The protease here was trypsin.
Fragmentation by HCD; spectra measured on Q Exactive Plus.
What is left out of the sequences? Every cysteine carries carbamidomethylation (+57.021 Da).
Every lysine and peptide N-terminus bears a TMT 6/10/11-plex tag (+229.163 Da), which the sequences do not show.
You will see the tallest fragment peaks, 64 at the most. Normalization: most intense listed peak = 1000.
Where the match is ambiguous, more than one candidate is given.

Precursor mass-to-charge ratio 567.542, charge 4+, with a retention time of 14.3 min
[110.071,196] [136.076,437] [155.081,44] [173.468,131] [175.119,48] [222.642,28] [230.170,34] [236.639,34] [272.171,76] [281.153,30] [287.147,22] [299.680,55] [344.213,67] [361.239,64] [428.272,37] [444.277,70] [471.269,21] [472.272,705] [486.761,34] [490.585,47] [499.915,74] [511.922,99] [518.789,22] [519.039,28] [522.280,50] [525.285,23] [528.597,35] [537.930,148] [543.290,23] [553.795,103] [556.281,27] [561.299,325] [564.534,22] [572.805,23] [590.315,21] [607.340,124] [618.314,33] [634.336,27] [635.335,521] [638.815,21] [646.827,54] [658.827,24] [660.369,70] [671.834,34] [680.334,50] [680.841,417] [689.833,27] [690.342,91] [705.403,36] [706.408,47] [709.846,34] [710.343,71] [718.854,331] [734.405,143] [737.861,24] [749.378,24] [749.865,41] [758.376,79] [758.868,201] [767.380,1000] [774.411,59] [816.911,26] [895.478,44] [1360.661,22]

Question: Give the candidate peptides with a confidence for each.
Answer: NQYVPGSGEGHNLQERPR
Probability: 99%

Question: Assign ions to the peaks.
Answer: y1 = 175.12, y2 = 272.17, y3 = 428.27, y8++ = 525.29, y9++ = 553.80, y10++ = 618.31, y11++ = 646.83, y12++ = 690.34, y13++ = 718.85, y14++ = 767.38, y14+++ = 511.92, y15++ = 816.91, b1 = 344.21, b2 = 472.27, b3 = 635.34, b4 = 734.41, y7-NH3 = 895.48, y13-H2O++ = 709.85, y13-NH3++ = 710.34, y14-H2O++ = 758.38, y14-NH3++ = 758.87, a2 = 444.28, a3 = 607.34, a4 = 706.41, int. PG = 155.08, H immonium = 110.07, Y immonium = 136.08, cleaved tag = 230.17